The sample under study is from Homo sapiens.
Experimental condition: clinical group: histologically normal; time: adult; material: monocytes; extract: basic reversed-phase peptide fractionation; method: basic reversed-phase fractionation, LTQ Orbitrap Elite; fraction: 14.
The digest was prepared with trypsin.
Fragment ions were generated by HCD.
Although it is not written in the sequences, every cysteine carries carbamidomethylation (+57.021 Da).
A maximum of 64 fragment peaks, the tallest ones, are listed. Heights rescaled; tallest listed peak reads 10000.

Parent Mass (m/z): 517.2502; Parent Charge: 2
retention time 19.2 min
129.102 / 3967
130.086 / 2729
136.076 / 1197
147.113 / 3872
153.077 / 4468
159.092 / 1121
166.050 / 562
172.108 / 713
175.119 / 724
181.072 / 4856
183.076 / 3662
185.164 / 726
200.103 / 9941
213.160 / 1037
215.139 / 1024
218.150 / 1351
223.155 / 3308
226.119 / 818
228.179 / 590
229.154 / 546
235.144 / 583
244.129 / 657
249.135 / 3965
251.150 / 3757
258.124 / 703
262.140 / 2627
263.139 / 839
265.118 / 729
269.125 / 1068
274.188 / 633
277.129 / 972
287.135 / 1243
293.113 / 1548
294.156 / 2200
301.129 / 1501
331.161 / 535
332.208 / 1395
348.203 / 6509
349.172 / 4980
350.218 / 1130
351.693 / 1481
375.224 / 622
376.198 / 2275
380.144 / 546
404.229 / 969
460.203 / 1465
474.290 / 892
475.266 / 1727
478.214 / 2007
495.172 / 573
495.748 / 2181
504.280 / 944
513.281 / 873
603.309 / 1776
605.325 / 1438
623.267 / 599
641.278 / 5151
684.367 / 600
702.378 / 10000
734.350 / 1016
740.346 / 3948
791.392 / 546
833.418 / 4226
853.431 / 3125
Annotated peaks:
147.11,y1 +K
262.14,y2 +D
349.17,y3 +S
478.21,y4 +E
641.28,y5 +Y
740.35,y6 +V
853.43,y7 +L
181.07,b1 +(carb)-H
294.16,b2 +L
129.10,y1-H2O
130.09,y1-NH3
244.13,y2-H2O
331.16,y3-H2O
460.20,y4-H2O
623.27,y5-H2O
153.08,a1
380.14,int YES
495.17,int YESD
136.08,imm(Y)
Best match: (carb)-HLVYESDK
Est. probability: 99%
Alternatives: none
Theoretical neutral mass: 1032.4876 Da
Matched intensity: 37%
Cleavages seen: 7 of 7
Source protein: Reticulocalbin-1 (RCN1, Q15293)
Position in protein: 287-294
Organism: Homo sapiens
Observed mass: 1032.486 Da